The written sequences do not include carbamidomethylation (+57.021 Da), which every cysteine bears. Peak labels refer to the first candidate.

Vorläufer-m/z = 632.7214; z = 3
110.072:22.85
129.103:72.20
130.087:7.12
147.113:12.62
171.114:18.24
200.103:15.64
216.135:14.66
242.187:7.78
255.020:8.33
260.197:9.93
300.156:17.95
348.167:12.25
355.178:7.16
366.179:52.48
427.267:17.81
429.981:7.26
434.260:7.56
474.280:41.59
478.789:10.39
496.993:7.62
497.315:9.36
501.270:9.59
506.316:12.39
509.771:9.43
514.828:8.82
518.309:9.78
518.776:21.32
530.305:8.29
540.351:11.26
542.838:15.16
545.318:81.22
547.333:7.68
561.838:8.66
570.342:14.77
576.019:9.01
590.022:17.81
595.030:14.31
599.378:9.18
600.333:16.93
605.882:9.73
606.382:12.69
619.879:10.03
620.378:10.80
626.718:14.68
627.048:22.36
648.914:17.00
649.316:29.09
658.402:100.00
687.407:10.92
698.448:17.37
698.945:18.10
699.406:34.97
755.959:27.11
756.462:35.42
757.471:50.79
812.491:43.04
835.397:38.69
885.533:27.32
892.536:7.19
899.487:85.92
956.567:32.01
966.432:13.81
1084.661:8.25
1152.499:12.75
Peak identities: 147.113 is y1, 474.280 is y5, 545.318 is y6, 658.402 is y7, 757.471 is y8, 885.533 is y9, 956.567 is y10, 478.789 is y10++, 1084.661 is y11, 542.838 is y11++, 599.378 is y12++, 648.914 is y13++, 698.448 is y14++, 755.959 is y15++, 576.019 is y17+++, 595.030 is y18+++, 171.114 is b2, 501.270 is b5, 600.333 is b6, 699.406 is b7, 812.491 is b8, 506.316 is b10++, 570.342 is b11++, 619.879 is b12++, 129.103 is y1-H2O, 130.087 is y1-NH3, 497.315 is b10-H2O++, 626.718 is precursor-H2O+++, 627.048 is precursor-NH3+++, 200.103 is internal-AQ, 216.135 is internal-SK, 242.187 is internal-IK, 427.267 is internal-KAQV, 620.378 is b12++ 13C, 698.945 is y14++ 13C, 756.462 is y15++ 13C
Suggested sequence: LGSKDVVIKAQVLAGGRGK - 0.99
Modified residues: none
Elemental formula: C83H150N26O24
Monoisotopic mass: 1895.1316 Da
Precursor error: +5.7 ppm
Explained intensity: 65%
Taxon: Homo sapiens

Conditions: Sample from Homo sapiens. Peptides were generated by digestion with trypsin. MS/MS fragmentation: HCD.